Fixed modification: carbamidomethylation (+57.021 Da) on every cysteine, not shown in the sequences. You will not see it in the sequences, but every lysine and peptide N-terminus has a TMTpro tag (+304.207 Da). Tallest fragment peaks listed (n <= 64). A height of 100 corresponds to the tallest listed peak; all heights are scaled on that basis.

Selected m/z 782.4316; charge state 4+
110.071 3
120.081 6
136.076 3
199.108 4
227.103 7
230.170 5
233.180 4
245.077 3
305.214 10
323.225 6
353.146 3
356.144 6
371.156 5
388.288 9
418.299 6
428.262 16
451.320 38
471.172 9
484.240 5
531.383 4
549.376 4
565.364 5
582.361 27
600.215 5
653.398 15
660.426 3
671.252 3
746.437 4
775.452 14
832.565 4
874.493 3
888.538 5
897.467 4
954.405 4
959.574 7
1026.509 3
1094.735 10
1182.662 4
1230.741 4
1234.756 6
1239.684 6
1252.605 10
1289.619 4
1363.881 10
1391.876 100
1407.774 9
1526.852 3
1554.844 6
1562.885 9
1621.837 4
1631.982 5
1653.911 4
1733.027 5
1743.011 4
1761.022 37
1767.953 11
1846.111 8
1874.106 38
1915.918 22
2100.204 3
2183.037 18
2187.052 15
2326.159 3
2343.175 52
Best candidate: LIEDLAKPGSELPEEDEAMK (high, 99%)
Mods: only the fixed ones
Precursor error: -0.5 ppm
Matched intensity: 43%
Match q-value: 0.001
Protein: Ryanodine receptor 2 (Ryr2, B0LPN4)
Protein positions: 3620-3639
Neutral mass: 3125.697 Da
Peaks accounted for: 305.214 tag ion | 356.144 internal PEE | 371.156 internal PGSE | 418.299 b1 | 451.320 y1 | 471.172 internal PEED | 484.240 internal PGSEL | 531.383 b2 | 582.361 y2 | 600.215 internal PEEDE | 653.398 y3 | 660.426 b3 | 671.252 internal PEEDEA | 775.452 b4 | 888.538 b5 | 897.467 y5 | 959.574 b6 | 1026.509 y6 | 1252.605 y8 | 1363.881 a7 | 1391.876 b7

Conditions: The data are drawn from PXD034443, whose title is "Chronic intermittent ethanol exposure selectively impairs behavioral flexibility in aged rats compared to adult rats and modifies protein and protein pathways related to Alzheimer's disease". organism=Rattus norvegicus. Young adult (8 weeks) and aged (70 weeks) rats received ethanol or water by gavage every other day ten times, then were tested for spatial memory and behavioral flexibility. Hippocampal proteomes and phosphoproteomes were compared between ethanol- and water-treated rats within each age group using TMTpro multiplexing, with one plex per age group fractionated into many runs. Protease for the digest: trypsin. Instrument for these spectra: Q Exactive HF.